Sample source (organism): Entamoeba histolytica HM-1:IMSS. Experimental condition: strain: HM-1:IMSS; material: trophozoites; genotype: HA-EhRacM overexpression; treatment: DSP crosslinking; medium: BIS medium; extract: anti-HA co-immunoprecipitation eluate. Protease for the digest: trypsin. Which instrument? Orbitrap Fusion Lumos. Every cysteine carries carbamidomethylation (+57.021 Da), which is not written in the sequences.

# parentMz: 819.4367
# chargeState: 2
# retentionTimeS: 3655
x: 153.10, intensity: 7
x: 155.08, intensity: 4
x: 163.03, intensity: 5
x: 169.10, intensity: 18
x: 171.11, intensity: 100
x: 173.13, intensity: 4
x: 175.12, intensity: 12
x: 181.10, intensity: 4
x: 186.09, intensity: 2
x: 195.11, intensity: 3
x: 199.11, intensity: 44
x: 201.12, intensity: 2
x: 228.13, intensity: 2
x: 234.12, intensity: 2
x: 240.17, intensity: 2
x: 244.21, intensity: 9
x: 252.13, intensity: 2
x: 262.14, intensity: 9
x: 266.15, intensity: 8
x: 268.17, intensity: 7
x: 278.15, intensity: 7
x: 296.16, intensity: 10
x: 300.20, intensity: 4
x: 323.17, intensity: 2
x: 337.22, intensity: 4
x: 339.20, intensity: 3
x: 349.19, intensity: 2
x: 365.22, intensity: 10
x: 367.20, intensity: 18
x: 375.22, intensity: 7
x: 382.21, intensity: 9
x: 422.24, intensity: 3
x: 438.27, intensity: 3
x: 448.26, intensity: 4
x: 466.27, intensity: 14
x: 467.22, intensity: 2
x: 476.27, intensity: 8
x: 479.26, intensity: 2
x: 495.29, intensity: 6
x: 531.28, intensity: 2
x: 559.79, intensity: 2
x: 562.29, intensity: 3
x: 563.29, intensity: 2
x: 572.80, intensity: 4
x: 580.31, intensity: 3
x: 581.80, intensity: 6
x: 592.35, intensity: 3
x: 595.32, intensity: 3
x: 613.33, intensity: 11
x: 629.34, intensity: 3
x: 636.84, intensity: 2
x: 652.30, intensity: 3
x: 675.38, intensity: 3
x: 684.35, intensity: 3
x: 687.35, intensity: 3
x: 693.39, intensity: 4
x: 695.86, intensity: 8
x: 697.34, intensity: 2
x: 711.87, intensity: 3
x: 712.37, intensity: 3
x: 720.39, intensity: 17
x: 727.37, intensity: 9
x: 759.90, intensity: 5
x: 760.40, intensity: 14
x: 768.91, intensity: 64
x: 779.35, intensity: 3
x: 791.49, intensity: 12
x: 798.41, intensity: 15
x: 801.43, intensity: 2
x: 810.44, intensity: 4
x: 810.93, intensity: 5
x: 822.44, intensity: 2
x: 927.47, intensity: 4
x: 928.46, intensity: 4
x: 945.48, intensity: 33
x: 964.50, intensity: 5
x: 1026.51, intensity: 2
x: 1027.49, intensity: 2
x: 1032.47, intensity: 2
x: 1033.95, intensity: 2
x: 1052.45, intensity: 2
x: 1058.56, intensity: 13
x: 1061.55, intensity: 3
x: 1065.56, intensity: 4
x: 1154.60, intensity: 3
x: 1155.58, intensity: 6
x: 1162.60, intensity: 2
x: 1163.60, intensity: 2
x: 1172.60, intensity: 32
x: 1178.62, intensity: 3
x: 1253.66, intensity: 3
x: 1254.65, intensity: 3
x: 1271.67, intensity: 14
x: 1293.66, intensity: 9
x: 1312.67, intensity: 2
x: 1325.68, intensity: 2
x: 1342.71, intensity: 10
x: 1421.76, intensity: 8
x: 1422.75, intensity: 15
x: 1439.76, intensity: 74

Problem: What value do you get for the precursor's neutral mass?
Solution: With 1.00728 as the proton mass, (m/z − 1.00728) × 2 = 1636.859 Da.

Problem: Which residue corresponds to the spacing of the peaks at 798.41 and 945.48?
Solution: The peaks are 147.07 apart, matching phenylalanine (F) with residue mass 147.07.

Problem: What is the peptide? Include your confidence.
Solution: TPPAVNIFANHTLDK - confident

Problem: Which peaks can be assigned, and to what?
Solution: 262.14 [y2] | 375.22 [y3] | 476.27 [y4] | 613.33 [y5] | 727.37 [y6] | 798.41 [y7] | 945.48 [y8] | 1058.56 [y9] | 1172.60 [y10] | 1271.67 [y11] | 1342.71 [y12] | 1439.76 [y13] | 720.39 [y13^2] | 768.91 [y14^2] | 199.11 [b2] | 296.16 [b3] | 367.20 [b4] | 466.27 [b5] | 580.31 [b6] | 693.39 [b7] | 1162.60 [b11] | 581.80 [b11^2] | 595.32 [y5-18] | 927.47 [y8-18] | 928.46 [y8-17] | 1154.60 [y10-18] | 1155.58 [y10-17] | 1253.66 [y11-18] | 1254.65 [y11-17] | 1325.68 [y12-17] | 1421.76 [y13-18] | 1422.75 [y13-17] | 711.87 [y13-17^2] | 759.90 [y14-18^2] | 760.40 [y14-17^2] | 181.10 [b2-18] | 278.15 [b3-18] | 349.19 [b4-18] | 448.26 [b5-18] | 562.29 [b6-18] | 563.29 [b6-17] | 675.38 [b7-18] | 572.80 [b11-18^2] | 171.11 [a2] | 268.17 [a3] | 339.20 [a4] | 438.27 [a5] | 810.93 [prec-17^2] | 169.10 [PA internal] | 186.09 [AN internal] | 195.11 [PP internal] | 228.13 [NI internal] | 266.15 [PPA internal] | 365.22 [PPAV internal] | 382.21 [PAVN internal] | 467.22 [HTLD internal] | 479.26 [PPAVN internal] | 495.29 [PAVNI internal] | 592.35 [PPAVNI internal] | 712.37 [y13-17^2 13C] | 1163.60 [b11 13C]

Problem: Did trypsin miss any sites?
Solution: Missed cleavages: none.